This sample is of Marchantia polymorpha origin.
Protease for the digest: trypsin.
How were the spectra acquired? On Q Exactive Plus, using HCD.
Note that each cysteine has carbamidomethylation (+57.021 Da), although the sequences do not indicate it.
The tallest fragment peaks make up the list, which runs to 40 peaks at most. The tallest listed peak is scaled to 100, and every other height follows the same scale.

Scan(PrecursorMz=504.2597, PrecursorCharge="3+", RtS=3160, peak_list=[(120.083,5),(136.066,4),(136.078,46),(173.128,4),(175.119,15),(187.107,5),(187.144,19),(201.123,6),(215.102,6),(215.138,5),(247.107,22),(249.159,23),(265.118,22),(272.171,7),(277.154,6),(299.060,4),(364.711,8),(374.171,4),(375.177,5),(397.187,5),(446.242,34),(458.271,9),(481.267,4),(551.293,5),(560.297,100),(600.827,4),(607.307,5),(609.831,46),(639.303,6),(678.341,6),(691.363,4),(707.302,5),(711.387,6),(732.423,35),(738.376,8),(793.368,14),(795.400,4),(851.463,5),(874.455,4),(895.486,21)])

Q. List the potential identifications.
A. EYVDLYNRPVSR, secure, 99%

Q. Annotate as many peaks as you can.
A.
mz,ion
560.297,y9++
136.078,imm(Y)
609.831,y10++
446.242,y7++
249.159,int LY-CO
265.118,a2
175.119,y1
458.271,y4
364.711,y6++
215.102,int VD
711.387,y6-NH3
277.154,int LY
187.107,int VS
551.293,y9-H2O++
691.363,y11++
374.171,b3-H2O
600.827,y10-H2O++
874.455,y7-NH3

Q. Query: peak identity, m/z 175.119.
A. Peak m/z 175.119 -> y1: the last residue (R), charge 1+.

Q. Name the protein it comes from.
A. Uncharacterized protein (AXG93_131s1030, A0A176W1A4), residues 129 to 140; it is shared, with other genes numbering 1.

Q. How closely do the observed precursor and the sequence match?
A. Taking 504.2598 as the calculated m/z, the error equals -0.2 ppm.

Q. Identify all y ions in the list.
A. y1, y4, y6, y7, y9, y10 and y11.